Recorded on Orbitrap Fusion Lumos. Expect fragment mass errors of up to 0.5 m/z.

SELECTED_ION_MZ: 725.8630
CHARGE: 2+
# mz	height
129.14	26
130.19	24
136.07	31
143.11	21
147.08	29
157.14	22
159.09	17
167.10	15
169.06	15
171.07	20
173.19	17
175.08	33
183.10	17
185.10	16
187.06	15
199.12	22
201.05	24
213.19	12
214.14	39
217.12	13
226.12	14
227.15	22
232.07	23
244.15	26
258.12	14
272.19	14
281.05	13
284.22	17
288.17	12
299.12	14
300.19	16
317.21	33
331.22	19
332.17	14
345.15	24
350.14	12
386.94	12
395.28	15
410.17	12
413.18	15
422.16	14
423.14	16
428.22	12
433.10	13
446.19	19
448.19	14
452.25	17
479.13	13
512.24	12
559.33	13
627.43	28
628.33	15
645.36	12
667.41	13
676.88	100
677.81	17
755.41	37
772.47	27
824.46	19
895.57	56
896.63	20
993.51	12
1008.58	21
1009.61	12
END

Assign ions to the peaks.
{"676.88": "precursor-H3PO4++", "895.57": "y9-H3PO4", "214.14": "b3-H2O", "755.41": "y7", "175.08": "b2", "317.21": "a4", "147.08": "y1 or a2", "244.15": "y2", "345.15": "b4", "232.07": "b3", "227.15": "y2-NH3", "157.14": "b2-H2O", "1008.58": "y10-H3PO4", "896.63": "y9-H3PO4 isotope", "331.22": "y3", "824.46": "y8-H3PO4", "446.19": "y4", "226.12": "y2-H2O", "559.33": "y5", "1009.61": "y10-H3PO4 isotope", "428.22": "y4-H2O", "993.51": "y9"}

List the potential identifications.
SSGLLAS(ph)PVLDSPK
Estimated probability: 0.99